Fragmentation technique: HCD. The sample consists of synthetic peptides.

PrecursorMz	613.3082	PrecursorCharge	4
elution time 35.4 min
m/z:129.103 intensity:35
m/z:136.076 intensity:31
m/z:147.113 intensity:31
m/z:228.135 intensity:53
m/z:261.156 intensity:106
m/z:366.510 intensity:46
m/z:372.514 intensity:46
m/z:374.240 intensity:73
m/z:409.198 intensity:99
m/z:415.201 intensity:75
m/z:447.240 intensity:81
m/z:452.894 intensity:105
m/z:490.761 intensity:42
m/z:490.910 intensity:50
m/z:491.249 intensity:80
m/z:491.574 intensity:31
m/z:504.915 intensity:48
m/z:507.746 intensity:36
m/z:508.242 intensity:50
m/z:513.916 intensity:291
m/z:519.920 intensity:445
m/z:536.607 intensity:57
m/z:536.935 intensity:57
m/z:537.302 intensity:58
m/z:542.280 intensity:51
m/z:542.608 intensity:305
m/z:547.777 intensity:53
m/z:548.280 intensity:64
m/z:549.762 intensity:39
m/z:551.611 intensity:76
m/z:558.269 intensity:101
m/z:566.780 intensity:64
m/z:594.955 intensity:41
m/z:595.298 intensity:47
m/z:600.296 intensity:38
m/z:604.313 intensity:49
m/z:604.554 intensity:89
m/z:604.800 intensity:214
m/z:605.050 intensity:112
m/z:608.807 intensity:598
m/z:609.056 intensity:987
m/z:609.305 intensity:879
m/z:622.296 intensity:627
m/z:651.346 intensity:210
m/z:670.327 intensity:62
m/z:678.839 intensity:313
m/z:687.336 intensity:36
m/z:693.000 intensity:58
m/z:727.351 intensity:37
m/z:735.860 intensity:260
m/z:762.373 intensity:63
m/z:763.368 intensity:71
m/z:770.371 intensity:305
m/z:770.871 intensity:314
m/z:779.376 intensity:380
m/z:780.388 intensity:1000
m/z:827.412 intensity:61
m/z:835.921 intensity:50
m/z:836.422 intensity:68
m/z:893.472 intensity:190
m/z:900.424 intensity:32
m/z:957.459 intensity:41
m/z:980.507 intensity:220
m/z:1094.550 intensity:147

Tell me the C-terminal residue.
Lysine (K)

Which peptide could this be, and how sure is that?
RPKTC(+57.02)EQNTQLNSIENYLNK (confidence 0.99)

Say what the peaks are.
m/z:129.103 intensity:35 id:y_1-H2O
m/z:136.076 intensity:31 id:imm(Y)
m/z:147.113 intensity:31 id:y_1
m/z:228.135 intensity:53 id:internal-LN
m/z:261.156 intensity:106 id:y_2
m/z:366.510 intensity:46 id:unknown
m/z:372.514 intensity:46 id:b_9^3+
m/z:374.240 intensity:73 id:y_3
m/z:409.198 intensity:99 id:unknown
m/z:415.201 intensity:75 id:b_10^3+
m/z:447.240 intensity:81 id:y_7^2+
m/z:452.894 intensity:105 id:b_11^3+
m/z:490.761 intensity:42 id:y_8^2+
m/z:490.910 intensity:50 id:b_12^3+
m/z:491.249 intensity:80 id:b_12^3+ M+1
m/z:491.574 intensity:31 id:unknown
m/z:504.915 intensity:48 id:unknown
m/z:507.746 intensity:36 id:b_8^2+
m/z:508.242 intensity:50 id:unknown
m/z:513.916 intensity:291 id:unknown
m/z:519.920 intensity:445 id:b_13^3+
m/z:536.607 intensity:57 id:unknown
m/z:536.935 intensity:57 id:unknown
m/z:537.302 intensity:58 id:y_4
m/z:542.280 intensity:51 id:unknown
m/z:542.608 intensity:305 id:unknown
m/z:547.777 intensity:53 id:y_9^2+
m/z:548.280 intensity:64 id:y_9^2+ M+1
m/z:549.762 intensity:39 id:unknown
m/z:551.611 intensity:76 id:unknown
m/z:558.269 intensity:101 id:b_9^2+
m/z:566.780 intensity:64 id:unknown
m/z:594.955 intensity:41 id:unknown
m/z:595.298 intensity:47 id:unknown
m/z:600.296 intensity:38 id:unknown
m/z:604.313 intensity:49 id:y_10^2+
m/z:604.554 intensity:89 id:unknown
m/z:604.800 intensity:214 id:unknown
m/z:605.050 intensity:112 id:unknown
m/z:608.807 intensity:598 id:p-H2O^4+
m/z:609.056 intensity:987 id:p-NH3^4+
m/z:609.305 intensity:879 id:p-NH3^4+ M+1
m/z:622.296 intensity:627 id:b_10^2+
m/z:651.346 intensity:210 id:y_5
m/z:670.327 intensity:62 id:b_11-NH3^2+
m/z:678.839 intensity:313 id:b_11^2+
m/z:687.336 intensity:36 id:unknown
m/z:693.000 intensity:58 id:b_17^3+
m/z:727.351 intensity:37 id:b_12-NH3^2+
m/z:735.860 intensity:260 id:b_12^2+
m/z:762.373 intensity:63 id:y_6-H2O
m/z:763.368 intensity:71 id:y_6-NH3
m/z:770.371 intensity:305 id:b_13-H2O^2+
m/z:770.871 intensity:314 id:b_13-NH3^2+
m/z:779.376 intensity:380 id:b_13^2+
m/z:780.388 intensity:1000 id:y_6
m/z:827.412 intensity:61 id:b_14-NH3^2+
m/z:835.921 intensity:50 id:b_14^2+
m/z:836.422 intensity:68 id:b_14^2+ M+1
m/z:893.472 intensity:190 id:y_7
m/z:900.424 intensity:32 id:unknown
m/z:957.459 intensity:41 id:b_16^2+
m/z:980.507 intensity:220 id:y_8
m/z:1094.550 intensity:147 id:y_9

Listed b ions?
b8, b9, b10, b11, b12, b13, b14, b16 and b17.

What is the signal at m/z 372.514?
The ion b_9^3+ gives the peak at m/z 372.514; it corresponds to the first 9 residues (RPKTCEQNT), charge 3+.